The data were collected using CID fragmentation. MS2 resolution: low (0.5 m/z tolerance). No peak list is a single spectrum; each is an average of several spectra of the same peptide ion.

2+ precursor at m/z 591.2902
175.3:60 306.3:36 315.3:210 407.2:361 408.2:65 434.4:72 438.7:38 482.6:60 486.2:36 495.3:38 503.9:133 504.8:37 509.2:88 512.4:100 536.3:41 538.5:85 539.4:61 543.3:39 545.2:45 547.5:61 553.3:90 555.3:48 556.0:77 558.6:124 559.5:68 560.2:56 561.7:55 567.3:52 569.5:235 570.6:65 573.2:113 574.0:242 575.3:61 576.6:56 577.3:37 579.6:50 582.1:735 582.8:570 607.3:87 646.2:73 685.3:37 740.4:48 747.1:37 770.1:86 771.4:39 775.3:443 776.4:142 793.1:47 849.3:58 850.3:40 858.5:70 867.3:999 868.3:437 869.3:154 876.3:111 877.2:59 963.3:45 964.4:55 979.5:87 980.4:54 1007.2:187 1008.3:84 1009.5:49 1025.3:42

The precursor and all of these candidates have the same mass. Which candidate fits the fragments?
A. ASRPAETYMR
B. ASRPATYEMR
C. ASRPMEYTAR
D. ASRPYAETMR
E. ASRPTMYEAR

Answer: D

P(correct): 0.99
Ion assignments: 407.2 is y3; 408.2 is y3 isotope; 512.4 is y8++; 536.3 is y4; 575.3 is b5; 582.1 is precursor-H2O++; 607.3 is y5; 646.2 is b6; 770.1 is y6; 775.3 is b7; 776.4 is b7 isotope; 849.3 is y7-H2O; 867.3 is y7; 868.3 is y7 isotope; 876.3 is b8; 877.2 is b8 isotope; 1007.2 is b9; 1008.3 is b9 isotope